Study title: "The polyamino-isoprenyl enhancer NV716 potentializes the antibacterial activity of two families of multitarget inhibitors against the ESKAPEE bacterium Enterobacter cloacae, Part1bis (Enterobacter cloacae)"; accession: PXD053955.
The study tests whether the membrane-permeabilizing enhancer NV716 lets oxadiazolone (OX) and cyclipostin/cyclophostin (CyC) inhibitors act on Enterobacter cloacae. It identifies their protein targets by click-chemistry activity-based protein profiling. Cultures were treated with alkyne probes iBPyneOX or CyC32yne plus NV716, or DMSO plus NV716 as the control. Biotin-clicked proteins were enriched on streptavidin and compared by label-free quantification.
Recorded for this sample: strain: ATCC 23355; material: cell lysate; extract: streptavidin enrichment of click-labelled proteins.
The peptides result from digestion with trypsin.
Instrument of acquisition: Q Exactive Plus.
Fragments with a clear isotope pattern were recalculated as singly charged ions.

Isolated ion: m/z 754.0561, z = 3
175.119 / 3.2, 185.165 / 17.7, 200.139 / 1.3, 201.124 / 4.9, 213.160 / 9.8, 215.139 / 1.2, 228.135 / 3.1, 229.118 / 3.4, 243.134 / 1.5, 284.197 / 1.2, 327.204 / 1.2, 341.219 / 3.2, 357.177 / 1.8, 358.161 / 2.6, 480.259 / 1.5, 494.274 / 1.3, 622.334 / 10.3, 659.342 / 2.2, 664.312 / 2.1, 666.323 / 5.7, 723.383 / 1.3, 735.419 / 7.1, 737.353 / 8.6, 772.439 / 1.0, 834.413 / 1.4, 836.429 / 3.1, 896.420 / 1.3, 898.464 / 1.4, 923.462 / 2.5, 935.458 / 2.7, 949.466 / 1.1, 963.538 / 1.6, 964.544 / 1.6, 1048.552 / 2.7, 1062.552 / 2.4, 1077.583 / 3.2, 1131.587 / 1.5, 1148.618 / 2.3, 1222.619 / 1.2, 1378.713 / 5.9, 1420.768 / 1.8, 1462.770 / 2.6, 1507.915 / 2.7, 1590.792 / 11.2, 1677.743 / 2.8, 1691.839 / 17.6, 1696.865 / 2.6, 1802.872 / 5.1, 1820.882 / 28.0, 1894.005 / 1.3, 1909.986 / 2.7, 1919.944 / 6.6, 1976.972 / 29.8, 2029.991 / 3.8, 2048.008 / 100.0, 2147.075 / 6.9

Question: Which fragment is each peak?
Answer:
mz,ion
175.119,y1+ +R
480.259,y4+ +SFA
666.323,y6+ +GE
737.353,y7+ +A
836.429,y8+ +V
923.462,y9+ +S
1222.619,y12+ +GEL
1378.713,y13+ +R
1590.792,y15+ +PD
1691.839,y16+ +T
1820.882,y17+ +E
1919.944,y18+ +V
1976.972,y19+ +G
2048.008,y20+ +A
2147.075,y21+ +V
213.160,b2+ +IV
284.197,b3+ +A
341.219,b4+ +G
1802.872,y17-H2O+
2029.991,y20-H2O+
185.165,a2+
201.124,int. LS
215.139,int. EL-CO
228.135,int. VAG
229.118,int. VE
243.134,int. EL
327.204,int. VAGV
357.177,int. AGVE

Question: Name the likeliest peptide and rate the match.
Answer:
  IVAGVETPDRGELSVAGESFAR | 0.99